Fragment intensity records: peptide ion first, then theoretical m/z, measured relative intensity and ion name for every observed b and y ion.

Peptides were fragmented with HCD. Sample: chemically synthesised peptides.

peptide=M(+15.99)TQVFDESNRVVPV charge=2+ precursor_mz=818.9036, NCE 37
215.139,999 (y2)
249.090,290 (b2)
314.207,40 (y3)
377.149,340 (b3)
476.217,90 (b4)
612.769,40 (b10^2+)
683.420,20 (y6)
770.452,110 (y7)
899.495,200 (y8)
1014.521,170 (y9)
1161.590,430 (y10)
1224.531,20 (b10)
1260.658,190 (y11)
1323.600,30 (b11)
1388.717,50 (y12)
1422.668,30 (b12)
1489.765,10 (y13)

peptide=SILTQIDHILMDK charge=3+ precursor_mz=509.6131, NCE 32
147.113,340 (y1)
201.123,869 (b2)
262.140,400 (y2)
314.207,60 (b3)
378.707,70 (y6^2+)
393.180,310 (y3)
436.221,30 (y7^2+)
492.763,70 (y8^2+)
506.264,330 (y4)
556.792,280 (y9^2+)
607.316,999 (y10^2+)
619.348,180 (y5)
663.858,729 (y11^2+)
720.400,40 (y12^2+)
756.407,260 (y6)
871.434,509 (y7)
984.518,579 (y8)
1112.577,210 (y9)
1213.625,60 (y10)

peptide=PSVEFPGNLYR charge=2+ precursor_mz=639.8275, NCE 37
175.119,140 (y1)
185.092,370 (b2)
284.160,140 (b3)
338.182,40 (y2)
360.195,50 (y6^2+)
413.203,170 (b4)
451.266,20 (y3)
560.271,20 (b5)
565.309,30 (y4)
622.331,90 (y5)
719.383,999 (y6)
866.452,509 (y7)
995.495,430 (y8)
1094.563,250 (y9)
1181.595,320 (y10)

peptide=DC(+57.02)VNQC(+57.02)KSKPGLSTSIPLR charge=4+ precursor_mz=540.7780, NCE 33
175.119,150 (y1)
193.132,160 (y3^2+)
249.674,10 (y4^2+)
276.065,300 (b2)
288.203,70 (y2)
375.133,50 (b3)
385.256,999 (y3)
489.176,20 (b4)
498.340,110 (y4)
515.292,20 (y14^3+)
520.809,60 (y10^2+)
584.856,10 (y11^2+)
585.372,260 (y5)
595.993,200 (y16^3+)
617.235,20 (b5)
628.372,40 (y12^2+)
629.016,280 (y17^3+)
682.359,30 (y18^3+)
686.420,90 (y6)
692.420,40 (y13^2+)
737.842,10 (b13^2+)
772.435,70 (y14^2+)
773.452,130 (y7)
788.366,10 (b14^2+)
831.882,30 (b15^2+)
836.464,20 (y15^2+)
886.536,20 (y8)
893.486,20 (y16^2+)
943.557,20 (y9)
992.392,10 (b8)
1040.610,50 (y10)

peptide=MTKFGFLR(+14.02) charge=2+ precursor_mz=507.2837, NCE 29
189.135,80 (y1)
233.095,100 (b2)
302.219,10 (y2)
361.190,40 (b3)
391.240,400 (y6^2+)
441.763,200 (y7^2+)
449.287,50 (y3)
506.309,460 (y4)
508.259,80 (b4)
653.377,999 (y5)
781.472,340 (y6)
882.520,150 (y7)

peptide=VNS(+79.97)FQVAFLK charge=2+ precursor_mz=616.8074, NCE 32
147.113,679 (y1)
214.119,480 (b2)
260.197,549 (y2)
353.218,20 (y6^2+)
381.117,120 (b3)
407.265,549 (y3)
426.753,20 (y7^2+)
478.302,999 (y4)
528.185,30 (b4)
567.273,70 (y9^2+)
577.371,859 (y5)
656.244,70 (b5)
705.429,719 (y6)
755.312,20 (b6)
852.498,440 (y7)
1019.496,370 (y8)
1133.539,100 (y9)

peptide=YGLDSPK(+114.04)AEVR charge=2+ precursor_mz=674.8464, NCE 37
175.119,350 (y1)
221.092,470 (b2)
274.187,320 (y2)
403.230,60 (y3)
407.233,400 (y6^2+)
449.203,80 (b4)
450.749,70 (y7^2+)
474.267,300 (y4)
716.405,150 (y5)
813.458,999 (y6)
900.490,709 (y7)
1015.517,669 (y8)
1128.601,70 (y9)
1185.622,170 (y10)